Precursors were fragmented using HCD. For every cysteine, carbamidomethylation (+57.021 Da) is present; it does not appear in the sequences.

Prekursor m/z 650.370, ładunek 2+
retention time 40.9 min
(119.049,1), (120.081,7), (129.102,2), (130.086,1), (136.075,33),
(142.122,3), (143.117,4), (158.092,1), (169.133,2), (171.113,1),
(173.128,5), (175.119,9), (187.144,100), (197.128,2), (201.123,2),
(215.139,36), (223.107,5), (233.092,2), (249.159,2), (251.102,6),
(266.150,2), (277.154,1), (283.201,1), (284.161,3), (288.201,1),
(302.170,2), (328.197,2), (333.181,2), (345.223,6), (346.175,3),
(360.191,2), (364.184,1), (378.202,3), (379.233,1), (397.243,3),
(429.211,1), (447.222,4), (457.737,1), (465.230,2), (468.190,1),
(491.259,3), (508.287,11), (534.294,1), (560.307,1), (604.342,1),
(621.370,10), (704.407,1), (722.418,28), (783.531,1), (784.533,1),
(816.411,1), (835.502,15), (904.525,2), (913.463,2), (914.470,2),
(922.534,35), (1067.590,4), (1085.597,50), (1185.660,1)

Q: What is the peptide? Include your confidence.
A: TLYSLTLYGLR
Assignment confidence: 99%

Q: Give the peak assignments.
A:
136.075 → imm Y
143.117 → internal GL-CO
158.092 → y1-NH3
171.113 → internal GL
173.128 → internal SL-CO
175.119 → y1
187.144 → a2
197.128 → b2-H2O
201.123 → internal SL
215.139 → b2
223.107 → internal YS-CO
233.092 → internal YS-H2O
249.159 → internal LY-CO
251.102 → internal YS
277.154 → internal LY
284.161 → internal SLT-H2O
288.201 → y2
302.170 → internal SLT
328.197 → y3-NH3
345.223 → y3
346.175 → internal LYS-H2O
360.191 → b3-H2O
364.184 → internal LYS
378.202 → b3
447.222 → b4-H2O
465.230 → b4
491.259 → y4-NH3
508.287 → y4
534.294 → y9-H2O^2+
560.307 → b5-H2O
604.342 → y5-NH3
621.370 → y5
704.407 → y6-H2O
722.418 → y6
835.502 → y7
904.525 → y8-H2O
922.534 → y8
1067.590 → y9-H2O
1085.597 → y9